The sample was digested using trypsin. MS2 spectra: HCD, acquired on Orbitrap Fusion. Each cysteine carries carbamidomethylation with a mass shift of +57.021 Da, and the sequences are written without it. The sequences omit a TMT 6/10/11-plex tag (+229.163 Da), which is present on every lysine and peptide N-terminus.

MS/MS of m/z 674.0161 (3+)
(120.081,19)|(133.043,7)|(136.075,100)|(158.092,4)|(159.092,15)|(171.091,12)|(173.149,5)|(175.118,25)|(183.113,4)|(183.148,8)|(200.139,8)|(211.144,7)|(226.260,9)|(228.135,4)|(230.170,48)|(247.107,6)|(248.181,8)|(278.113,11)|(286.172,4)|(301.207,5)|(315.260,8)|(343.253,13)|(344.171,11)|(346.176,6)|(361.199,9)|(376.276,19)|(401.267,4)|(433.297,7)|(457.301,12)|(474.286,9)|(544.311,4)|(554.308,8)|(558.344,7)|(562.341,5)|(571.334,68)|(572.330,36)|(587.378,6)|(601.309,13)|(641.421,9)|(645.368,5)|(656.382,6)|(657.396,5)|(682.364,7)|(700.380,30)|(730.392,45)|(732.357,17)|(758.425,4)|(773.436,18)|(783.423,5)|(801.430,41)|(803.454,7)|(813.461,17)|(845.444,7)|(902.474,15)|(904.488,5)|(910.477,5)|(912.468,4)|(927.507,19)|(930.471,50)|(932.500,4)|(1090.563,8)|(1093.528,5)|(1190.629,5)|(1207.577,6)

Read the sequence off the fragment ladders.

The precursor sits at m/z 674.0161 with charge 3+, so the neutral mass is 2019.026 Da.

y ladder, read from the C-terminal end, beginning with water plus a proton (19.018):
y1 175.118: +156.100 = R
y2 361.199: +186.081 = W
y3 474.286: +113.087 = L/I
y4 571.334: +97.048 = P
y5 700.380: +129.046 = E
y6 813.461: +113.081 = L/I
y7 927.507: +114.046 = N
y8 1090.563: +163.056 = Y
Step from the last y ion to MH+: 929.47 = a gap of unknown composition

We read the b series from the N-terminus, starting from a proton (1.007):
b1 343.253: +342.246 = L/I with the terminal +229.16
b2 457.301: +114.048 = N
b3 558.344: +101.043 = T
b5 730.392: +172.048 = a gap consistent with D + G
b6 801.430: +71.038 = A
b7 930.471: +129.041 = E
b8 1093.528: +163.057 = Y
b9 1207.577: +114.049 = N

Putting the steps together: LNT[172.048]AEYNLEPLWR. This is not a full sequence. Any L could be I.

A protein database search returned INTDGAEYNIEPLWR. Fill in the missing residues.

DG weighs 172.048, for the gap of 172.048.
The whole peptide comes to 2019.026 Da, against 2019.026 measured.

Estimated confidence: high
Assignments: 175.118 y1+; 361.199 y2+; 474.286 y3+; 571.334 y4+; 286.172 y4++; 700.380 y5+; 813.461 y6+; 927.507 y7+; 1090.563 y8+; 343.253 b1+; 457.301 b2+; 558.344 b3+; 730.392 b5+; 801.430 b6+; 930.471 b7+; 1093.528 b8+; 1207.577 b9+; 158.092 y1-NH3+; 344.171 y2-NH3+; 554.308 y4-NH3+; 682.364 y5-H2O+; 910.477 y7-NH3+; 601.309 y9-H2O++; 783.423 b6-H2O+; 912.468 b7-H2O+; 315.260 a1+; 773.436 a6+; 902.474 a7+; 183.148 PL-CO internal; 200.139 NI-CO internal; 211.144 PL internal; 228.135 NI internal; 278.113 YN internal; 136.075 immonium Y; 159.092 immonium W; 230.170 intact tag